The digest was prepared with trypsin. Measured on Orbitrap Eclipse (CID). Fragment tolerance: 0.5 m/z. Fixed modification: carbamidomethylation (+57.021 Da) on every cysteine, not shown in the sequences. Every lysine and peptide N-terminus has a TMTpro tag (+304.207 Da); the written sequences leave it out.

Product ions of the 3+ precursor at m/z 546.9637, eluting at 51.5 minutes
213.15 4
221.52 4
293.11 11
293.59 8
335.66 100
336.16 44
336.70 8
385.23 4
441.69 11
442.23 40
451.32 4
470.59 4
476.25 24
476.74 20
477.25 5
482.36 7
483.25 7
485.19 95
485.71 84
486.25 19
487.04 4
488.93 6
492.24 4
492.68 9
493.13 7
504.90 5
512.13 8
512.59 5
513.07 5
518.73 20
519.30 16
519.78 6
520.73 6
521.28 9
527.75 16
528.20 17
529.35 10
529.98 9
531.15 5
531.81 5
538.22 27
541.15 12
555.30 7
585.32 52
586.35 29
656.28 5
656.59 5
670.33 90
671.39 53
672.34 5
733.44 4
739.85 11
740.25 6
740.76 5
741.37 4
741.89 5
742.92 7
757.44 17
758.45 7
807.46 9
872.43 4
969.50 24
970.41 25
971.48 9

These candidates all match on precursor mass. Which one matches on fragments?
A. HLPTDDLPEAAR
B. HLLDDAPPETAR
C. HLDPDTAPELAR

C.

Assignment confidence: almost certain, 99%
Ion assignments:
585.32 y5
293.11 y5^2
656.28 y6
757.44 y7
872.43 y8
969.50 y9
485.19 y9^2
442.23 b1
555.30 b2
670.33 b3
335.66 b3^2
441.69 b5^2
492.68 b6^2
528.20 b7^2
476.25 y9-H2O^2
518.73 b7-H2O^2
541.15 precursor-H2O^3
758.45 y7 isotope